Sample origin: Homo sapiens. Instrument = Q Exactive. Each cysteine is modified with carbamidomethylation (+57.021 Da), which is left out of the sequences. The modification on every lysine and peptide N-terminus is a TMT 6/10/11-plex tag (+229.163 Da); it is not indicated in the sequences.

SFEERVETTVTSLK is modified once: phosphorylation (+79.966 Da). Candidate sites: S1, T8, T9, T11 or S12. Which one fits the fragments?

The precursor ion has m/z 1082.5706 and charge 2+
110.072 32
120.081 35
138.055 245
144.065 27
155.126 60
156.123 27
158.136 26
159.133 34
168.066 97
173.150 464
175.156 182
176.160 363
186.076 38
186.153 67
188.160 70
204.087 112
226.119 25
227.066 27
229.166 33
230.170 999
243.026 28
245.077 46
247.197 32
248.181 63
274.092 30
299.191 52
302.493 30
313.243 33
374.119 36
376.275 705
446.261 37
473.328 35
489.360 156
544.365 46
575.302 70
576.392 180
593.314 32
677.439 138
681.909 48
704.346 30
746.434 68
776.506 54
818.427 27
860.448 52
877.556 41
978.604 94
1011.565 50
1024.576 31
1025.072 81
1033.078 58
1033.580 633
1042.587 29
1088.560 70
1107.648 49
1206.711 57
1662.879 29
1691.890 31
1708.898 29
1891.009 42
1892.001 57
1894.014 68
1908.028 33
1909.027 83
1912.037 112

When tested against y11++ at 746.434, y7+ at 978.604 and y9+ at 1206.711, the placement at S1 holds and the placement at T8 does not. The modification must be on S1, not on T9, to fit y11++ at 746.434, y7+ at 978.604 and y9+ at 1206.711. A fit to y4+ at 677.439, y11++ at 746.434 and y7+ at 978.604 is obtained with S1 and not with T11. The modification is assigned to S1: S[Phospho]FEERVETTVTSLK.

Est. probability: 99%
Ions assigned: 230.170: intact tag; 376.275: y1+; 1033.580: precursor-H3PO4++; 576.392: y3+; 489.360: y2+; 677.439: y4+; 978.604: y7+; 1088.560: b7-H3PO4+; 575.302: b3-H3PO4+; 746.434: y11++; 1206.711: y9+; 776.506: y5+; 860.448: b5-H3PO4+; 1107.648: y8+; 681.909: y10++; 877.556: y6+; 446.261: b2-H3PO4+; 120.081: imm(F); 704.346: b4-H3PO4+